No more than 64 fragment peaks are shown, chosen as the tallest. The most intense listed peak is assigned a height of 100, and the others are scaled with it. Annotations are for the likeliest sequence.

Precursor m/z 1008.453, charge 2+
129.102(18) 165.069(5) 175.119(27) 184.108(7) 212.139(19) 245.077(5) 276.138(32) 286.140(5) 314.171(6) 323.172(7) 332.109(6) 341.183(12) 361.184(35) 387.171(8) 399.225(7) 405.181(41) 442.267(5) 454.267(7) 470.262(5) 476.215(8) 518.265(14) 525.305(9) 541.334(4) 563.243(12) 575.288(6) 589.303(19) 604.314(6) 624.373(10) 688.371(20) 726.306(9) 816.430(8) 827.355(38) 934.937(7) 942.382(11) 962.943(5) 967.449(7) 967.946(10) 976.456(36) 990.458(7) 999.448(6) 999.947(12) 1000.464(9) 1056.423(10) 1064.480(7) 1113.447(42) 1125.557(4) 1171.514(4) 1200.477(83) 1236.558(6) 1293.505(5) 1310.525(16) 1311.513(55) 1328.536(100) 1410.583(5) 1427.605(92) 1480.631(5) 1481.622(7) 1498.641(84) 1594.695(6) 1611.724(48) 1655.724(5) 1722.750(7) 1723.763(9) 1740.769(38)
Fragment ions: 1328.536 = y13, 1427.605 = y14, 1498.641 = y15, 1200.477 = y12, 1311.513 = y13-NH3, 1611.724 = y16, 1113.447 = y11, 405.181 = b3, 1740.769 = y17, 976.456 = p-CH4SO(2+), 276.138 = b2, 688.371 = b6, 212.139 = b2-CH4SO, 589.303 = b5, 1310.525 = y13-H2O, 518.265 = b4, 999.947 = p-NH3(2+), 341.183 = b3-CH4SO, 624.373 = b6-CH4SO, 1056.423 = y10, 1723.763 = y17-H2O isotope, 1000.464 = p-NH3(2+) isotope, 525.305 = b5-CH4SO, 816.430 = b7, 387.171 = b3-H2O, 1722.750 = y17-H2O, 1481.622 = y15-NH3, 454.267 = b4-CH4SO, 934.937 = y18(2+), 314.171 = internal-ELA, 1594.695 = y16-NH3, 999.448 = p-H2O(2+), 442.267 = internal-KELA, 1410.583 = y14-NH3, 1480.631 = y15-H2O
Putative peptide: M[+15.9949]KELAVQSGN[+0.9840]GTYSDADRG (99%)
Elemental formula: C81H130N24O34S
Calculated mass: 2014.8902 Da
Explained intensity: 76%
Bonds covered: 9 of 18

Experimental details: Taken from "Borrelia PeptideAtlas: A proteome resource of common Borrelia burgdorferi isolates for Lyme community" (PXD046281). The analysed material came from Borreliella burgdorferi. Sample conditions: run type: fraction series; strain: B31-5A4; extract: total proteome, high pH reversed-phase fractionation; fraction: fraction 7.